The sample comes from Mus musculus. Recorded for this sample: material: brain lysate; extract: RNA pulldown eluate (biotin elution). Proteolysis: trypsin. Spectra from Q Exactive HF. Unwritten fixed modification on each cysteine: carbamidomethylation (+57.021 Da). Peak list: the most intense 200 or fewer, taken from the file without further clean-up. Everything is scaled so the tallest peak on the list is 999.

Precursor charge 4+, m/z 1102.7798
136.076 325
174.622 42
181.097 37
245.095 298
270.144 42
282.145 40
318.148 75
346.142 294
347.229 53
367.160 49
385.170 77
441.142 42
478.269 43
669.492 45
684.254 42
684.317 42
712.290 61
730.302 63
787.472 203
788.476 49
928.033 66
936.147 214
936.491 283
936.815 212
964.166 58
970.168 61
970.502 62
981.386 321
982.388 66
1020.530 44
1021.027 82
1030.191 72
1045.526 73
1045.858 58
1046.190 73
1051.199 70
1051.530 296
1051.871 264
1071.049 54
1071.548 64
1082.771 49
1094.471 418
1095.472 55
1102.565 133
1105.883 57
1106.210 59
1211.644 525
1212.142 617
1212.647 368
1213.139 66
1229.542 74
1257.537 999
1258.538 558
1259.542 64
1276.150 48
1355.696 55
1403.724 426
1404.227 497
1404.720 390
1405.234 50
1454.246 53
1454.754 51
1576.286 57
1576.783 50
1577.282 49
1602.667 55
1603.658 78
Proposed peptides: {"RSDSYQEDIYPM[Oxidation]TPGTEPALTPDEWLGGINRDPVLMSLK": "90%"}
Formula: C193H299N49O65S2
Intensity explained: 76%
Protein: Coronin-2B (Coro2b, Q8BH44)
Peak identities:
m/z 136.076: immonium Y
m/z 245.095: internal-PM[Oxidation]
m/z 346.142: internal-PM[Oxidation]T
m/z 347.229: y3
m/z 385.170: internal-PGTE
m/z 478.269: y4
m/z 787.472: y7
m/z 788.476: y7+i
m/z 936.147: y26^3
m/z 981.386: b8
m/z 982.388: b8+i
m/z 1020.530: y18^2
m/z 1021.027: y18^2+i
m/z 1051.199: y29^3
m/z 1071.049: y19^2
m/z 1071.548: y19^2+i
m/z 1094.471: b9
m/z 1095.472: b9+i
m/z 1211.644: y22^2
m/z 1212.142: y22^2+i
m/z 1212.647: y22^2+2i
m/z 1213.139: y22^2+3i
m/z 1229.542: a10
m/z 1257.537: b10
m/z 1258.538: b10+i
m/z 1259.542: b10+2i
m/z 1276.150: y23^2
m/z 1403.724: y26^2
m/z 1404.227: y26^2+i
m/z 1404.720: y26^2+2i
m/z 1405.234: y26^2+3i
m/z 1454.246: y27^2
m/z 1454.754: y27^2+i
m/z 1576.286: y29^2
m/z 1576.783: y29^2+i
m/z 1577.282: y29^2+2i
m/z 1602.667: b13
m/z 1603.658: b13+i